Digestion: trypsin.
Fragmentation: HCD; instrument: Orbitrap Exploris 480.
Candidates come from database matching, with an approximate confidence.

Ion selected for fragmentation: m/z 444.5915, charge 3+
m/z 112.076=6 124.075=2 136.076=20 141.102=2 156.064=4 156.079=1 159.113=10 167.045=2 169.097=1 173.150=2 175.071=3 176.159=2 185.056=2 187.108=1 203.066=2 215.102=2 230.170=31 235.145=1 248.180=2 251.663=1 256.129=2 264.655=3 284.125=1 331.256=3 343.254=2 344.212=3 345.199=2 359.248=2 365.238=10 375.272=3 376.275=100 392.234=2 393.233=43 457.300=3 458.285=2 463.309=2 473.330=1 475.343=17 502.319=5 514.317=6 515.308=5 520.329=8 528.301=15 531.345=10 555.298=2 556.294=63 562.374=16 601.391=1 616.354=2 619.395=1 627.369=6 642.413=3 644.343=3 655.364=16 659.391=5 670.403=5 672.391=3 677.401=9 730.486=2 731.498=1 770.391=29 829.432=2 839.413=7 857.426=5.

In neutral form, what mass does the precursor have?
Mass (neutral) 1330.753 Da, computed as (m/z − 1.00728) × 3.

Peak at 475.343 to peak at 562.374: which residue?
The difference is 87.031, which corresponds to serine (S), residue mass 87.032.

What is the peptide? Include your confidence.
[+229.1629]-YYVDSVK[+229.1629]
Reliability: 99%

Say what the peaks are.
376.275  y_1
475.343  y_2
562.374  y_3
677.401  y_4
393.233  b_1
556.294  b_2
655.364  b_3
770.391  b_4
857.426  b_5
359.248  y_1-NH3
659.391  y_4-H2O
839.413  b_5-H2O
365.238  a_1
528.301  a_2
627.369  a_3
829.432  a_5
159.113  int. SV-CO
169.097  int. SV-H2O
175.071  int. DS-CO
185.056  int. DS-H2O
187.108  int. SV
203.066  int. DS
215.102  int. VD
136.076  imm(Y)
230.170  whole tag

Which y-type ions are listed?
y1, y2, y3 and y4.

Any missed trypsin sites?
None were missed.

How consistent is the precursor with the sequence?
The m/z calculates to 444.5919, so the error is -0.9 ppm.